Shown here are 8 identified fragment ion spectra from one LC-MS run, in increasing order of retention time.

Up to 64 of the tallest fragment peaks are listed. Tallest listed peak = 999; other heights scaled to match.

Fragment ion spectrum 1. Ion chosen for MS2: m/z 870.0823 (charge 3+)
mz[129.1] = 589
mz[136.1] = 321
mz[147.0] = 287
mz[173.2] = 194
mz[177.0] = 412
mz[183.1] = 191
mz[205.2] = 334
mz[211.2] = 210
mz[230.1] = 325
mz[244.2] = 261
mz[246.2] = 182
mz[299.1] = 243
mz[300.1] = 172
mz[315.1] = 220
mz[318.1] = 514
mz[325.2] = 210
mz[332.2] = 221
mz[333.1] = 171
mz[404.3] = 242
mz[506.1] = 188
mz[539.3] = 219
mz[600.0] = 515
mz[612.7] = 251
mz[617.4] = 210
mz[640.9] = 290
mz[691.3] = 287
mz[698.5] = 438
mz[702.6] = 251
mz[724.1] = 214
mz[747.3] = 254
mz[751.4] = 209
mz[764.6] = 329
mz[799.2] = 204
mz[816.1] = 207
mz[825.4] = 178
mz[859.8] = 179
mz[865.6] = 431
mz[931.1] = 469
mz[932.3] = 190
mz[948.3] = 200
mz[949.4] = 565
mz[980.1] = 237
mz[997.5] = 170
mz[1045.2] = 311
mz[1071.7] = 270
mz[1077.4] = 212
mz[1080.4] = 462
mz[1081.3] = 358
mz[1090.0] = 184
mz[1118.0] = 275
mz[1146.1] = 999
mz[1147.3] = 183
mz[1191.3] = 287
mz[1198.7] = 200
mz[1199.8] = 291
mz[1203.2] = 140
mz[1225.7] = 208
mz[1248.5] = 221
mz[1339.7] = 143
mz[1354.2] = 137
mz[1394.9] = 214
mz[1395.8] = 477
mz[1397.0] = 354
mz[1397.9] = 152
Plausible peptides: {"GFIMAEVMKFDDFKEEGTEASVK": "secure, 99%"}
Explained intensity: 41%; Cleavages seen: 14 of 22
Annotated peaks:
147.0 → y1
246.2 → y2
404.3 → y4
691.3 → y7
949.4 → y9
1077.4 → y10
539.3 → y10^2
612.7 → y11^2
1339.7 → y12
865.6 → y15^2
931.1 → y16^2
1045.2 → y18^2
1080.4 → y19^2
1146.1 → y20^2
764.6 → y20^3
205.2 → b2
318.1 → b3
129.1 → y1-H2O
315.1 → y3-H2O
177.0 → a2

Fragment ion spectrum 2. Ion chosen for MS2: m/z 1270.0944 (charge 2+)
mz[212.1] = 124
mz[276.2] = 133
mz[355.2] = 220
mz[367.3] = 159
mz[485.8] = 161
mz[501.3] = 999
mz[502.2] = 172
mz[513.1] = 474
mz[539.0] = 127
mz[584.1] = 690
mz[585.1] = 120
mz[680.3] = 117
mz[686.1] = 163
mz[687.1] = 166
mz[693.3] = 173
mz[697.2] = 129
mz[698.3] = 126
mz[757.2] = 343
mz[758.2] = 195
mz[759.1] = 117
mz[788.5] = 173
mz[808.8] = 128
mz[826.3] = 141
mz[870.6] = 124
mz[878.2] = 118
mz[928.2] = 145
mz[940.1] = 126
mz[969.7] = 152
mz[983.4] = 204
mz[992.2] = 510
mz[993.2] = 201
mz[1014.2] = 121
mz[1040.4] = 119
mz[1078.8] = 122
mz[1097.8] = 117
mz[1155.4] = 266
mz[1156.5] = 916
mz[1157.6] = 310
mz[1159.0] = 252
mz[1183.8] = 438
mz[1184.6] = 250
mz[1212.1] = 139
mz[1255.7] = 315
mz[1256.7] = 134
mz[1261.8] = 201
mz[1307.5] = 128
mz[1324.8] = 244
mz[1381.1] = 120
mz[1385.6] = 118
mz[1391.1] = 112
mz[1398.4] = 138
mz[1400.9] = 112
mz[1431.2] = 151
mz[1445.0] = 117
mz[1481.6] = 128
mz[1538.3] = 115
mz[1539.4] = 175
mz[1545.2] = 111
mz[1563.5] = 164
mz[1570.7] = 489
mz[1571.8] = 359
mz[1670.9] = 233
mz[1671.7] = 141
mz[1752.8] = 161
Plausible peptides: {"(+42.01)-MGPGGDEALVGEEVPRDWTPQEK": "secure, 99%"}
Explained intensity: 46%; Cleavages seen: 10 of 22
Annotated peaks:
276.2 → y2
501.3 → y4
788.5 → y6
1156.5 → y9
1255.7 → y10
1570.7 → y13
992.2 → y17^2
1183.8 → y22^2
686.1 → b7
757.2 → b8
367.3 → b4-H2O
539.0 → b6-H2O
969.7 → b18^2 or b10
1155.4 → b12 or y21^2
502.2 → y4 isotope
758.2 → b8 isotope
1157.6 → y9 isotope
1256.7 → y10 isotope
1571.8 → y13 isotope

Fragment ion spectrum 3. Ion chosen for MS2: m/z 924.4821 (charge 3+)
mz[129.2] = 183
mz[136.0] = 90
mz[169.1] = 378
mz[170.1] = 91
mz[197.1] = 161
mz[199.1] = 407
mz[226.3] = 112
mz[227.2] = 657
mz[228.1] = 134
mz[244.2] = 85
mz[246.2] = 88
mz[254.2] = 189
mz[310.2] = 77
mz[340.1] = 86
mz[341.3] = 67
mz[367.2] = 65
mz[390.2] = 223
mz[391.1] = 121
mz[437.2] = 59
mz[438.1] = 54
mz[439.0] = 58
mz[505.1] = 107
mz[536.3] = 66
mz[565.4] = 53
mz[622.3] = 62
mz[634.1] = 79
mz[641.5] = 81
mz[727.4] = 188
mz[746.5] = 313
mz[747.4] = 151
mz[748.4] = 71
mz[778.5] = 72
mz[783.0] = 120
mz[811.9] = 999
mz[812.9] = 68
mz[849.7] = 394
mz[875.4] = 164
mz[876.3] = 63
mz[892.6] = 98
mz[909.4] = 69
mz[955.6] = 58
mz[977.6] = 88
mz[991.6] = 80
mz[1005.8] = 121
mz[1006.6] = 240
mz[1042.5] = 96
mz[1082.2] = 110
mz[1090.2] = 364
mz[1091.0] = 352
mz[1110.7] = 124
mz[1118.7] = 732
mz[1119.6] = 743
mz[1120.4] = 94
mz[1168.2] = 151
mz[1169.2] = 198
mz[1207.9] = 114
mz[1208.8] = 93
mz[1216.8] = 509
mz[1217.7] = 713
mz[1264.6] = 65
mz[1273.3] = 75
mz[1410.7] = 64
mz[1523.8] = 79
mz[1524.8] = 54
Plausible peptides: {"LILPVGPAGGNQMLEQYDKLEDGSVK": "secure, 99%"}
Explained intensity: 40%; Cleavages seen: 15 of 25
Annotated peaks:
246.2 → y2
390.2 → y4
505.1 → y5
747.4 → y7
875.4 → y8
641.5 → y11^2
1410.7 → y12
1523.8 → y13
977.6 → y17^2
1005.8 → y18^2
1090.2 → y20^2
727.4 → y20^3
1118.7 → y21^2
1168.2 → y22^2
1216.8 → y23^2
1273.3 → y24^2
227.2 → b2
340.1 → b3
437.2 → b4
536.3 → b5
199.1 → a2
565.4 → a6
136.0 → imm Y
748.4 → y7 isotope
876.3 → y8 isotope
1524.8 → y13 isotope

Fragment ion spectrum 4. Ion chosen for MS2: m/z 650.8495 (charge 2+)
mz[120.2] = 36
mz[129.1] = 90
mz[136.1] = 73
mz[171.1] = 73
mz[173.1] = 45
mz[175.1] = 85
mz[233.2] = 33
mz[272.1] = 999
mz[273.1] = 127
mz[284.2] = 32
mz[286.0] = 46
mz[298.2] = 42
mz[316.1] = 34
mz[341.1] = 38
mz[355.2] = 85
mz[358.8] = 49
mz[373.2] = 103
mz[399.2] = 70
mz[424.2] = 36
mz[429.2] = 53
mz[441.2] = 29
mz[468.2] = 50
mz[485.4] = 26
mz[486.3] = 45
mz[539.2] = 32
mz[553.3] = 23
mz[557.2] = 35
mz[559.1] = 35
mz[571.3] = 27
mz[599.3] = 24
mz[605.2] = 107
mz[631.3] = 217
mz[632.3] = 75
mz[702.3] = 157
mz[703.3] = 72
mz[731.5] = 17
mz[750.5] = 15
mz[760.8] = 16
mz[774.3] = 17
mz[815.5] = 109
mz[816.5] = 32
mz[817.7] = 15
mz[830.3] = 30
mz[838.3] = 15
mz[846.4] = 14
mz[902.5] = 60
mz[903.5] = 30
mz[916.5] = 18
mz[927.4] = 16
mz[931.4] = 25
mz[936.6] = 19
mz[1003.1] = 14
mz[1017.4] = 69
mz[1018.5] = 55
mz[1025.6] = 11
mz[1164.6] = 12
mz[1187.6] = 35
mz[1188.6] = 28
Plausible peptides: {"LGLDSLAPFDPR": "secure, 99%"}
Explained intensity: 62%; Cleavages seen: 9 of 11
Annotated peaks:
175.1 → y1
272.1 → y2
631.3 → y5
702.3 → y6
815.5 → y7
902.5 → y8
1017.4 → y9
1187.6 → y11
171.1 → b2
284.2 → b3
399.2 → b4
486.3 → b5
599.3 → b6
468.2 → b5-H2O
571.3 → a6
632.3 → y5 isotope
703.3 → y6 isotope
816.5 → y7 isotope
903.5 → y8 isotope
1018.5 → y9 isotope
1188.6 → y11 isotope

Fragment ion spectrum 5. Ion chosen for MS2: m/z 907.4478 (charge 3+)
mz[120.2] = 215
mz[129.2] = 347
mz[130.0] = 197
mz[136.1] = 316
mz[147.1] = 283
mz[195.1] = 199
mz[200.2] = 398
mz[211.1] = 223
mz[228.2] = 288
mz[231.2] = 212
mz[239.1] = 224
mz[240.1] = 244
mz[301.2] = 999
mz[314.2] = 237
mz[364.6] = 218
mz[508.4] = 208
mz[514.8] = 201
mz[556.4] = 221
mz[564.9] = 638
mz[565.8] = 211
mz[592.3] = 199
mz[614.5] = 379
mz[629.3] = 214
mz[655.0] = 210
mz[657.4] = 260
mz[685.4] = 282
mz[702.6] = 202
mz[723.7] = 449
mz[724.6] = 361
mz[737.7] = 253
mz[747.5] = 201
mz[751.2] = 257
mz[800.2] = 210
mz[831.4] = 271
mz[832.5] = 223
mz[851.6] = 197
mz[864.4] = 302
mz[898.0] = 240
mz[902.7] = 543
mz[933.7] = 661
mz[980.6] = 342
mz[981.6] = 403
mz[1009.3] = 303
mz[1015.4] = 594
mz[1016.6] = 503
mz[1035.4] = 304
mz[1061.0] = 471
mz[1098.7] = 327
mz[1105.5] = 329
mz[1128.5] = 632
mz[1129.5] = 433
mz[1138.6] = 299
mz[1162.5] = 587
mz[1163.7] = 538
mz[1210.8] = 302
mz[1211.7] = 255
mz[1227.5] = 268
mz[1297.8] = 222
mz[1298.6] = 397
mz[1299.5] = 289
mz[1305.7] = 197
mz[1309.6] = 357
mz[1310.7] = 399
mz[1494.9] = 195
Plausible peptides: {"NITHYEEQLVALFGSSMDLRDPGK": "secure, 99%"}
Explained intensity: 47%; Cleavages seen: 12 of 23
Annotated peaks:
147.1 → y1
301.2 → y3
685.4 → y6
1105.5 → y10
1162.5 → y11
1309.6 → y12
747.5 → y14^2
228.2 → b2
629.3 → b5
1015.4 → b8
508.4 → b8^2
1128.5 → b9
564.9 → b9^2
1227.5 → b10
614.5 → b10^2
1298.6 → b11
1210.8 → b21^2
129.2 → y1-H2O
211.1 → b2-NH3
200.2 → a2
655.0 → y18^3 or y12^2
120.2 → imm F
136.1 → imm Y
1129.5 → b9 isotope
1163.7 → y11 isotope
1299.5 → b11 isotope

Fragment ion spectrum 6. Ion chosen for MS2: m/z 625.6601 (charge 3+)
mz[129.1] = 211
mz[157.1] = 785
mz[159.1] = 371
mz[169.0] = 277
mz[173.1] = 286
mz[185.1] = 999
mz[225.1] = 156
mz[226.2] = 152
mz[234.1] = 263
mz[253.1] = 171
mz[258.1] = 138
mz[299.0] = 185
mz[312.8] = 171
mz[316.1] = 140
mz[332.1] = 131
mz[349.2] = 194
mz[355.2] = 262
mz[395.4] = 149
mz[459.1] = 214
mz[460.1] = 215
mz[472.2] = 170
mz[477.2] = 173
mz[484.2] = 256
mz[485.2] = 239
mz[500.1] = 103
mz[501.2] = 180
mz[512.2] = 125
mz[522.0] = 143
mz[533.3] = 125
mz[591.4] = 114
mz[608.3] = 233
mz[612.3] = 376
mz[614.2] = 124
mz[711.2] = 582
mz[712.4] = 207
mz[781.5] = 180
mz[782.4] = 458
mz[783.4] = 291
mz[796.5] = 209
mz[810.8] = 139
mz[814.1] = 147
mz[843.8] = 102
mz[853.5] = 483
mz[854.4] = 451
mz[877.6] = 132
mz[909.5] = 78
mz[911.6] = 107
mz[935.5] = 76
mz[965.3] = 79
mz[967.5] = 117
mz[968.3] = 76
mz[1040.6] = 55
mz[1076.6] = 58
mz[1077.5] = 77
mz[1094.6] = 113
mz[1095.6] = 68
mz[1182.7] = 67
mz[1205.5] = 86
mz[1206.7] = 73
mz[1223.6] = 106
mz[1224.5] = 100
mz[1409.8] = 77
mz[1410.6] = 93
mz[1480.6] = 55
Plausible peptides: {"ALIPAWEQLAASFQDSK": "secure, 99%"}
Explained intensity: 57%; Cleavages seen: 13 of 16
Annotated peaks:
234.1 → y2
349.2 → y3
477.2 → y4
312.8 → y5^2
711.2 → y6
782.4 → y7
853.5 → y8
484.2 → y9^2
1094.6 → y10
1223.6 → y11
612.3 → y11^2
1409.8 → y12
1480.6 → y13
185.1 → b2
781.5 → b7
909.5 → b8
512.2 → b9^2
129.1 → y1-H2O
332.1 → y3-NH3
459.1 → y4-H2O
1077.5 → y10-NH3
1205.5 → y11-H2O
157.1 → a2
159.1 → imm W
712.4 → y6 isotope
783.4 → y7 isotope
1095.6 → y10 isotope
1206.7 → y11-H2O isotope
1224.5 → y11 isotope

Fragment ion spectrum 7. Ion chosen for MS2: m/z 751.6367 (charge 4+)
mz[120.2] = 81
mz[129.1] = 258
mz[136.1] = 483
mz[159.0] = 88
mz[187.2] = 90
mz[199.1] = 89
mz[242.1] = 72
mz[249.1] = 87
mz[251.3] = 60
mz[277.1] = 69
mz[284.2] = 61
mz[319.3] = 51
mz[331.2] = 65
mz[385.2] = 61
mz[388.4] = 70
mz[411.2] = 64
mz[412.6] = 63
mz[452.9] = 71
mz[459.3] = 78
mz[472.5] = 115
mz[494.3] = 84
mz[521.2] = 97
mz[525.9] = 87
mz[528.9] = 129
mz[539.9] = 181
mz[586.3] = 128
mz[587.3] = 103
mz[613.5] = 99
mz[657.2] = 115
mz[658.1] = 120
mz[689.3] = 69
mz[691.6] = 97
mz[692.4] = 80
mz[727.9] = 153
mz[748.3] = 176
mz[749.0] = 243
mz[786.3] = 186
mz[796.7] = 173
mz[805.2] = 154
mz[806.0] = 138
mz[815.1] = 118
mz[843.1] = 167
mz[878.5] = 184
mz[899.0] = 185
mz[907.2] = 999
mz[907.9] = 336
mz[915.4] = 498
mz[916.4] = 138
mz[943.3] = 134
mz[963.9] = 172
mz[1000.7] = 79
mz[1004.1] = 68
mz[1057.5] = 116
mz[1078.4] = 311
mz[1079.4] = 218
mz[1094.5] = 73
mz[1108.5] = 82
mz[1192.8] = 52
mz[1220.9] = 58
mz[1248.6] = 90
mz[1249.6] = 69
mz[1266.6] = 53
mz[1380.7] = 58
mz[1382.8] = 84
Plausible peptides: {"GRQEDAEEYLGFILNGLHEEMLALKK": "probable, 90%"}
Explained intensity: 52%; Cleavages seen: 12 of 25
Annotated peaks:
388.4 → y3
459.3 → y4
1382.8 → y12
748.3 → y13^2
805.2 → y14^2
878.5 → y15^2
907.2 → y16^2
963.9 → y17^2
586.3 → b5
657.2 → b6
786.3 → b7
915.4 → b8
1078.4 → b9
539.9 → b9^2
1248.6 → b11
129.1 → y1-H2O
120.2 → imm F
136.1 → imm Y
916.4 → b8 isotope
1079.4 → b9 isotope
1249.6 → b11 isotope

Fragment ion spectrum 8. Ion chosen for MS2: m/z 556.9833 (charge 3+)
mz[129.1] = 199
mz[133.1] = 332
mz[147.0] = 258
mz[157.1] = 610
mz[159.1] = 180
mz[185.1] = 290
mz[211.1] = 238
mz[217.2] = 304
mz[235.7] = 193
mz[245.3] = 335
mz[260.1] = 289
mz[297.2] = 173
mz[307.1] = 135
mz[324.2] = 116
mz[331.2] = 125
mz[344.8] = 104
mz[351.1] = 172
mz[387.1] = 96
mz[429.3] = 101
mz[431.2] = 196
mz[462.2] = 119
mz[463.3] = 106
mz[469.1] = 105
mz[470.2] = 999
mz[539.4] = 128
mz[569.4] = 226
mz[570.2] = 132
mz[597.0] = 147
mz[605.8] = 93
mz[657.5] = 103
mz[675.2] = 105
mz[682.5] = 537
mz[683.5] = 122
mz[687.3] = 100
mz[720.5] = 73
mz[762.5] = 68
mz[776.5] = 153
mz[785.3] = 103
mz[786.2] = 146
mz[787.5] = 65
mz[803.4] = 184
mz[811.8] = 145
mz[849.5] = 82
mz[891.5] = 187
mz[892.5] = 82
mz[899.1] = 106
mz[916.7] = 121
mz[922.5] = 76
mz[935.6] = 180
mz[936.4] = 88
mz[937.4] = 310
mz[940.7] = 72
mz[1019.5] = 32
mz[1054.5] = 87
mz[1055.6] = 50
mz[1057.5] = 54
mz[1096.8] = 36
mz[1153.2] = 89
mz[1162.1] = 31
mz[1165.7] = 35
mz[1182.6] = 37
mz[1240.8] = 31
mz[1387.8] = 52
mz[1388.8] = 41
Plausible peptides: {"ALPFWNEEIVPLIK": "secure, 99%"}
Explained intensity: 43%; Cleavages seen: 10 of 13
Annotated peaks:
147.0 → y1
260.1 → y2
470.2 → y4
235.7 → y4^2
569.4 → y5
682.5 → y6
940.7 → y8
1054.5 → y9
1240.8 → y10
1387.8 → y11
185.1 → b2
429.3 → b4
129.1 → y1-H2O
922.5 → y8-H2O
1182.6 → b10-NH3
157.1 → a2
159.1 → imm W
683.5 → y6 isotope
1055.6 → y9 isotope
1388.8 → y11 isotope

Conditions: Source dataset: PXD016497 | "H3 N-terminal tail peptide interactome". The origin of the sample is Xenopus laevis. The sample: material: egg extract; extract: biotinylated H3.3 N-terminal tail peptide pull-down, streptavidin beads. Digestion protease: trypsin. Mass spectrometer: Orbitrap Fusion. Fragmentation method: HCD. MS2 resolution: low (0.5 m/z tolerance).